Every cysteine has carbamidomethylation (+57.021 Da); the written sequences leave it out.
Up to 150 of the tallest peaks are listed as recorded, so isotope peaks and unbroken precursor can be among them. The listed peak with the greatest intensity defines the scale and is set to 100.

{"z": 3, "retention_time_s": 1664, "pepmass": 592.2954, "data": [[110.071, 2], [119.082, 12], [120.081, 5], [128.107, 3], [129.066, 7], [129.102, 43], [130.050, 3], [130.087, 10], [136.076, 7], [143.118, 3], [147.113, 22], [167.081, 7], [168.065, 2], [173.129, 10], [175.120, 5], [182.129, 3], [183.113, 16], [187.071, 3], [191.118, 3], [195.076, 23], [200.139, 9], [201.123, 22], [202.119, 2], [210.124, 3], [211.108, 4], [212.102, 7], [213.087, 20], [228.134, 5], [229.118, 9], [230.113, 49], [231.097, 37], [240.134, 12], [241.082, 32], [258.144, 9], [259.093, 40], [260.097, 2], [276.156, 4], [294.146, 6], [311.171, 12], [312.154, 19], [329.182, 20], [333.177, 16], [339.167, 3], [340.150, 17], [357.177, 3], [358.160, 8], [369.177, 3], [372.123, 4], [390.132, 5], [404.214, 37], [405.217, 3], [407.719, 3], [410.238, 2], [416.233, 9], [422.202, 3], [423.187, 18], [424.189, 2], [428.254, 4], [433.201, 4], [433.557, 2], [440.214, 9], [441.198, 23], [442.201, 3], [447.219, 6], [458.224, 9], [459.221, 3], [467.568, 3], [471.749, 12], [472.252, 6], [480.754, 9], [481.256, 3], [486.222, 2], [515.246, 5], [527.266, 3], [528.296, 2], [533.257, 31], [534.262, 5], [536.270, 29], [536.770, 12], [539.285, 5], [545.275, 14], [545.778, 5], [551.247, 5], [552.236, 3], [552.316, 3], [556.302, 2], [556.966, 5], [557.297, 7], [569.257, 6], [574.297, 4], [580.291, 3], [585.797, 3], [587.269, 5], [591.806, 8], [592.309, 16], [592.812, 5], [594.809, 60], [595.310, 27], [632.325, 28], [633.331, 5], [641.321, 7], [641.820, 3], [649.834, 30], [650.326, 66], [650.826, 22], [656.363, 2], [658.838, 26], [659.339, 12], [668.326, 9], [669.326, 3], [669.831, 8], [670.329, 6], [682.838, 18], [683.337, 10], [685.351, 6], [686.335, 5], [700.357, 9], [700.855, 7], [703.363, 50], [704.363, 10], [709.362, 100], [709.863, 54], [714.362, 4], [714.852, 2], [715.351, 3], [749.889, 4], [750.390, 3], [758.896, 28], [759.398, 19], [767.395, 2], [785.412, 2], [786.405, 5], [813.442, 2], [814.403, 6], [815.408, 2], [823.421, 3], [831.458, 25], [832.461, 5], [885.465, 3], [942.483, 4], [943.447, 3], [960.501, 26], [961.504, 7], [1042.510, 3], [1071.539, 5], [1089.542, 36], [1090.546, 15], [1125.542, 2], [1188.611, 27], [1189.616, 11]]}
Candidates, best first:
- EEVTQVEEKAVEAGEK: high, 99%
Modified residues: none; Calculated mass: 1773.8632 Da; Precursor error: +0.6 ppm; Explained intensity: 79%; Measured neutral mass: 1773.864 Da; Residues whose order the peaks leave open: none
Fragment assignments: 709.362 y_13++, 650.326 y_12-NH3++, 594.809 y_11++, 709.863 y_13++ isotope, 703.363 y_7+, 230.113 internal TQ, 129.102 y_1-H2O+, 259.093 b_2+, 231.097 a_2+, 404.214 y_4+, 1089.542 y_10+, 241.082 b_2-H2O+, 533.257 y_5+, 649.834 y_12-H2O++, 536.270 y_10-H2O++, 632.325 y_6+, 758.896 y_14++, 1188.611 y_11+, 595.310 y_11++ isotope, 658.838 y_12++, 960.501 y_9+, 831.458 y_8+, 441.198 b_4-H2O+, 147.113 y_1+, 201.123 internal VT, 650.826 y_12-NH3++ isotope, 329.182 internal VTQ, 759.398 y_14++ isotope, 340.150 b_3-H2O+, 333.177 y_3+, 183.113 internal VT-H2O, 1090.546 y_10+ isotope, 545.275 y_10++, 471.749 y_9-H2O++, 659.339 y_12++ isotope, 536.770 y_10-H2O++ isotope, 311.171 internal VTQ-H2O, 1189.616 y_11+ isotope, 704.363 y_7+ isotope, 130.087 y_1-NH3+, 173.129 internal VT-CO, 668.326 b_6-H2O+, 258.144 y_2-H2O+, 200.139 internal KA, 700.357 y_13-H2O++, 480.754 y_9++, 229.118 internal EV, 458.224 internal EVTQ, 416.233 y_8++, 358.160 b_3+, 961.504 y_9+ isotope, 700.855 y_13-H2O++ isotope, 212.102 internal TQ-H2O, 129.066 internal AG, 569.257 b_5-H2O+, 472.252 y_9-H2O++ isotope, 685.351 y_7-H2O+, 1071.539 y_10-H2O+, 545.778 y_10++ isotope, 228.134 internal QV, 534.262 y_5+ isotope, 633.331 y_6+ isotope, 686.335 b_6+, 587.269 b_5+, 515.246 y_5-H2O+, 832.461 y_8+ isotope, 211.108 internal EV-H2O, 749.889 y_14-H2O++, 942.483 y_9-H2O+, 276.156 y_2+, 750.390 y_14-H2O++ isotope, 405.217 y_4+ isotope, 187.071 internal GE, 357.177 internal QVE, 669.326 b_6-H2O+ isotope, 481.256 y_9++ isotope, 442.201 b_4-H2O+ isotope, 823.421 y_15++, 407.719 y_8-NH3++, 339.167 internal QVE-H2O, 813.442 y_8-H2O+, 1125.542 b_10-H2O+, 202.119 internal TQ-CO, 260.097 b_2+ isotope, 486.222 internal QVEE

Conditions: Ions fragmented via HCD. Material: synthetic peptides.